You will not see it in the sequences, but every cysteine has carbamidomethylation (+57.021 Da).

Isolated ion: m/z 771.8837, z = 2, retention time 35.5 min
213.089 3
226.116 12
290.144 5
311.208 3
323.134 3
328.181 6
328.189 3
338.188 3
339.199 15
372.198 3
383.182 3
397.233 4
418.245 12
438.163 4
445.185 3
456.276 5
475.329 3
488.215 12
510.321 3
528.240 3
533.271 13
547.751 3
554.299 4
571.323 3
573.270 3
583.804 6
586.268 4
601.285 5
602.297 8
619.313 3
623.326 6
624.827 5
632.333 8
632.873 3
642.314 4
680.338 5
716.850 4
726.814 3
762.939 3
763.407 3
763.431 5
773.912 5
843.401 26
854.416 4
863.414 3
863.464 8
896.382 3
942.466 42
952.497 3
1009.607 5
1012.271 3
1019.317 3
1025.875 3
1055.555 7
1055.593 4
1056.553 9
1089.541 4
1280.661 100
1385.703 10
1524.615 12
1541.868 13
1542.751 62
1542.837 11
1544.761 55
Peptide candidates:
#1 FDPQIVYFDKDR	very strong, 99%
Calculated mass: 1541.7514 Da; Intensity explained: 50%; Bond coverage: 8 of 11; Taxon: Caulobacter vibrioides; Measured neutral mass: 1541.753 Da
Assigned peaks:
| m/z | ion |
|---|---|
| 290.14 | y2 |
| 418.25 | y3 |
| 533.27 | y4 |
| 680.34 | y5 |
| 843.40 | y6 |
| 942.47 | y7 |
| 1055.56 | y8 |
| 1280.66 | y10 |
| 488.22 | b4 |
| 863.41 | b7 |
| 583.80 | y9-NH3++ |
| 632.33 | y10-NH3++ |
| 1542.75 | precursor |

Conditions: Derived from Caulobacter vibrioides NA1000. Sample details: strain: NA1000; material: whole cells. The peptides result from digestion with trypsin. Data were collected on timsTOF Pro.